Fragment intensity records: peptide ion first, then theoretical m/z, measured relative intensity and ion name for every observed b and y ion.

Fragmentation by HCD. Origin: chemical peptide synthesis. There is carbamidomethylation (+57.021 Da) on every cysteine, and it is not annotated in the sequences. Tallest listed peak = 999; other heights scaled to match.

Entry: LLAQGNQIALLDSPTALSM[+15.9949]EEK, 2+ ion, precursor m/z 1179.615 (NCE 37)
> 147.113 : 75 "y1"
> 227.175 : 999 "b2"
> 276.155 : 219 "y2"
> 298.213 : 343 "b3"
> 405.198 : 160 "y3"
> 426.271 : 158 "b4"
> 552.233 : 287 "y4"
> 597.336 : 329 "b6"
> 639.265 : 836 "y5"
> 725.394 : 259 "b7"
> 752.349 : 251 "y6"
> 823.387 : 205 "y7"
> 838.478 : 109 "b8"
> 909.515 : 70 "b9"
> 1021.487 : 361 "y9"
> 1108.519 : 267 "y10"
> 1223.546 : 182 "y11"
> 1336.630 : 175 "y12"
> 1449.714 : 104 "y13"
> 1520.751 : 139 "y14"

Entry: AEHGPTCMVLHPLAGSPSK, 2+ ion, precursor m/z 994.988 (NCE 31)
> 147.113 : 56 "y1"
> 201.087 : 19 "b2"
> 234.145 : 85 "y2"
> 331.198 : 545 "y3"
> 338.146 : 500 "b3"
> 395.167 : 344 "b4"
> 418.230 : 122 "y4"
> 475.251 : 213 "y5"
> 492.207 : 23 "b9++"
> 492.220 : 23 "b5"
> 546.288 : 282 "y6"
> 593.268 : 25 "b6"
> 617.279 : 70 "b11++"
> 659.372 : 51 "y7"
> 698.857 : 23 "y13++"
> 722.347 : 48 "b13++"
> 753.298 : 54 "b7"
> 756.425 : 999 "y8"
> 757.866 : 50 "b14++"
> 786.377 : 35 "b15++"
> 797.908 : 83 "y15++"
> 826.418 : 197 "y16++"
> 829.893 : 59 "b16++"
> 878.419 : 31 "b17++"
> 884.339 : 98 "b8"
> 893.484 : 254 "y9"
> 894.948 : 582 "y17++"
> 921.935 : 38 "b18++"
> 959.469 : 39 "y18++"
> 983.407 : 201 "b9"
> 1006.568 : 147 "y10"
> 1096.491 : 236 "b10"
> 1105.636 : 82 "y11"
> 1233.550 : 332 "b11"
> 1236.677 : 71 "y12"
> 1330.603 : 18 "b12"
> 1396.708 : 61 "y13"
> 1443.687 : 34 "b13"
> 1497.755 : 34 "y14"
> 1514.724 : 51 "b14"
> 1571.746 : 17 "b15"
> 1594.808 : 186 "y15"
> 1651.829 : 234 "y16"
> 1658.778 : 29 "b16"

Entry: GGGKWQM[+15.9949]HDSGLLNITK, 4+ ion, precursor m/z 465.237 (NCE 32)
> 115.050 : 34 "b2"
> 147.113 : 245 "y1"
> 172.072 : 8 "b3"
> 181.126 : 12 "y3++"
> 238.147 : 13 "y4++"
> 248.160 : 784 "y2"
> 294.689 : 50 "y5++"
> 300.167 : 41 "b4"
> 361.245 : 276 "y3"
> 449.703 : 33 "b8++"
> 475.287 : 765 "y4"
> 486.246 : 80 "b5"
> 507.217 : 154 "b9++"
> 550.733 : 169 "b10++"
> 579.243 : 999 "b11++"
> 588.372 : 249 "y5"
> 635.785 : 535 "b12++"
> 692.327 : 65 "b13++"
> 749.349 : 38 "b14++"
> 761.340 : 29 "b7"
> 898.399 : 12 "b8"
> 1157.479 : 14 "b11"